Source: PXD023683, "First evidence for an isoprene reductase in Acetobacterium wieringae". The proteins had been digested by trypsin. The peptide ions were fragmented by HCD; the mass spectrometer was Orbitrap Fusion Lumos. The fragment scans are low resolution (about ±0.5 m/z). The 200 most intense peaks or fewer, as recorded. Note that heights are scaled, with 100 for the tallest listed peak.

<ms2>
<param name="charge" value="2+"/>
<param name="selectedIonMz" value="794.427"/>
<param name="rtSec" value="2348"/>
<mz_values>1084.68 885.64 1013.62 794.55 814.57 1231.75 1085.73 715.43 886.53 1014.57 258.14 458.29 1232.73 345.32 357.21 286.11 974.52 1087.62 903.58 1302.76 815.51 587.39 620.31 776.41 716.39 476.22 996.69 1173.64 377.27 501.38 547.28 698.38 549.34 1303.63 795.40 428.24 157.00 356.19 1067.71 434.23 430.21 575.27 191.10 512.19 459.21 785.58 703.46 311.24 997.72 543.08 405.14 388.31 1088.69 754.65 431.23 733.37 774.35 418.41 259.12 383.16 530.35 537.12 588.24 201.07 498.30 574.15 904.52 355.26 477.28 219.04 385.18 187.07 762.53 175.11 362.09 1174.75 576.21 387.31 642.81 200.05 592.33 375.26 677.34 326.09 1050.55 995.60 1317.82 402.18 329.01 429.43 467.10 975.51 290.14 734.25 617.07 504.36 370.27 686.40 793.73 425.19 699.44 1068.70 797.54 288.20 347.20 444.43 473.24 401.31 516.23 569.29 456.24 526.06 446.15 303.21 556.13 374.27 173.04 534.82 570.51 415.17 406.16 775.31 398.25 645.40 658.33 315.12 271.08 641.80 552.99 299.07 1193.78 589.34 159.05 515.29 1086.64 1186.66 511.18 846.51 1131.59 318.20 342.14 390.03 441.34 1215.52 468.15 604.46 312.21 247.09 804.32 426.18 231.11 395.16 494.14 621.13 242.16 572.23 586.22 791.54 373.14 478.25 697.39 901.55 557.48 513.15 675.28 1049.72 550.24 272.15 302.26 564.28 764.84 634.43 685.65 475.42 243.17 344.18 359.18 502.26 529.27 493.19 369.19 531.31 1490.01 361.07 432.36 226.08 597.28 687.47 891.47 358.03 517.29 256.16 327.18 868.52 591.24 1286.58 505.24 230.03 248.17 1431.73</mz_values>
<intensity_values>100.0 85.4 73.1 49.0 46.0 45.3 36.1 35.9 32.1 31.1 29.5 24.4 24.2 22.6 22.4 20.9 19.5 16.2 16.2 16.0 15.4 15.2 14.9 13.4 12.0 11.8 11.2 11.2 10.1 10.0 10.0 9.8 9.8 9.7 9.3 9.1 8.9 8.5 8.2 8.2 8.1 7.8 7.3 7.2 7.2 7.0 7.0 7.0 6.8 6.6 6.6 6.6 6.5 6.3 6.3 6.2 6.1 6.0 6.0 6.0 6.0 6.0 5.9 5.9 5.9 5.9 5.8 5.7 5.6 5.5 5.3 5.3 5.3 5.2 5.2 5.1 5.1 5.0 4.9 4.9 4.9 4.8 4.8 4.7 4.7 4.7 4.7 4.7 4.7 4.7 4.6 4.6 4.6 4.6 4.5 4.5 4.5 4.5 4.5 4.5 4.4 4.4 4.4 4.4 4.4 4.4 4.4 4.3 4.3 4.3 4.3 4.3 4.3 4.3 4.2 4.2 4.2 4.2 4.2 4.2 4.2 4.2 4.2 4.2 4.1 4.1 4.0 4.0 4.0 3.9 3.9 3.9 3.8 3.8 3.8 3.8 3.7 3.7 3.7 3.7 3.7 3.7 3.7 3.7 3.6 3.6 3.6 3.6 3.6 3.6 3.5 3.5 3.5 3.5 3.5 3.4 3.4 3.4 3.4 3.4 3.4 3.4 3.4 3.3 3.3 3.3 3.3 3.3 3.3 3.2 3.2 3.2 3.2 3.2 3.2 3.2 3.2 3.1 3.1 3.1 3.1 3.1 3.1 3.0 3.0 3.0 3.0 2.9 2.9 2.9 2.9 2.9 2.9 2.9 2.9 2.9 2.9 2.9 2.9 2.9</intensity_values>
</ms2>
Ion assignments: y1 (175.11), y2 (288.20), y3 (345.32), y4 (458.29), y5 (587.39), y6 (715.43), y7 (814.57), y8 (885.64), y9 (1013.62), y10 (1084.68), y11 (1231.75), y12 (1302.76), b2 (157.00), b3 (286.11), b4 (357.21), b5 (504.36), b6 (575.27), b7 (703.46), b8 (774.35), y4-NH3 (441.34), y6-H2O (697.39), y6-NH3 (698.38), y7-NH3 (797.54), y8-NH3 (868.52), y9-H2O (995.60), y9-NH3 (996.69), y10-NH3 (1067.71), a3 (258.14), a5 (476.22), a6 (547.28), b4 13C (358.03), y4 13C (459.21), y5 13C (588.24), y6-NH3 13C (699.44), y6 13C (716.39), y7 13C (815.51), y8 13C (886.53), y9-NH3 13C (997.72), y9 13C (1014.57), y10-NH3 13C (1068.70), y10 13C (1085.73), y11 13C (1232.73), y12 13C (1303.63)
Matches:
#1 VGEAFAQAVQEIGLR | confident
PTMs: none | Molecular formula: C70H114N20O22 | Share of listed intensity explained: 51% | Bonds covered: 13 of 14 | Neutral mass: 1586.839 Da | Order not fixed by the main ion series: V1-G2